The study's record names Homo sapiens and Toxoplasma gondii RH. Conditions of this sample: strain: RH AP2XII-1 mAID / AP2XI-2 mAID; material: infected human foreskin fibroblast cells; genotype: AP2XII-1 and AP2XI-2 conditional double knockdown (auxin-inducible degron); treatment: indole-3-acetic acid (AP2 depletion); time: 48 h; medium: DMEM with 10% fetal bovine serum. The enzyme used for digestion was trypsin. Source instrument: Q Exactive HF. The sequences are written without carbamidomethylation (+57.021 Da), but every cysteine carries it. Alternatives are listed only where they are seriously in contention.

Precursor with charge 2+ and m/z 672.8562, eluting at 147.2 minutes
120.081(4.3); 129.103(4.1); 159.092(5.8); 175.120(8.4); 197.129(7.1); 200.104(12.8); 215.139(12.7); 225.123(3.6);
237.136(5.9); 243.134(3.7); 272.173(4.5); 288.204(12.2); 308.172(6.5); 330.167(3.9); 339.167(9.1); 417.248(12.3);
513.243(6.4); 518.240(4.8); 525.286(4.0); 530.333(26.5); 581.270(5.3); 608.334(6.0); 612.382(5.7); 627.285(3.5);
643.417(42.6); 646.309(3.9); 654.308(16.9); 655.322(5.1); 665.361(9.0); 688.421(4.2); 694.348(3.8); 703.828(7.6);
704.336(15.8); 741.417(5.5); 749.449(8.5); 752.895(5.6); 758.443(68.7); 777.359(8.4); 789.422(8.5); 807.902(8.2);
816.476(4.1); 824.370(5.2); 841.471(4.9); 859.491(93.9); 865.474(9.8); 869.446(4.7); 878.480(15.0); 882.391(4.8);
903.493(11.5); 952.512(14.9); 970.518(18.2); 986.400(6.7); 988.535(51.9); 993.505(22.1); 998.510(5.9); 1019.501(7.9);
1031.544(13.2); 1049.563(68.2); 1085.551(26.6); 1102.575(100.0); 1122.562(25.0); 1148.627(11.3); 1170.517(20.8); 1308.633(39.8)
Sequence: ELNETDILELR (secure)
Mods: none | Molecular formula: C57H97N15O22 | Theoretical neutral mass: 1343.6933 Da | Error: +3.4 ppm | Explained intensity: 51% | Bond coverage: 10 of 10 | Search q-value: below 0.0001 | Protein: non-specific serine/threonine protein kinase (BN1205_006910, V4ZJW8) | Taxon: Toxoplasma gondii | Neutral mass: 1343.698 Da | Residues the ladder does not order: none
Peak labels: {"175.120": "y1", "215.139": "a2", "225.123": "b2-H2O", "243.134": "b2", "288.204": "y2", "330.167": "internal TDI", "339.167": "b3-H2O", "417.248": "y3", "530.333": "y4", "608.334": "y10^2", "643.417": "y5", "741.417": "y6-NH3", "758.443": "y6", "859.491": "y7", "970.518": "y8-H2O", "988.535": "y8", "1085.551": "y9-NH3", "1102.575": "y9"}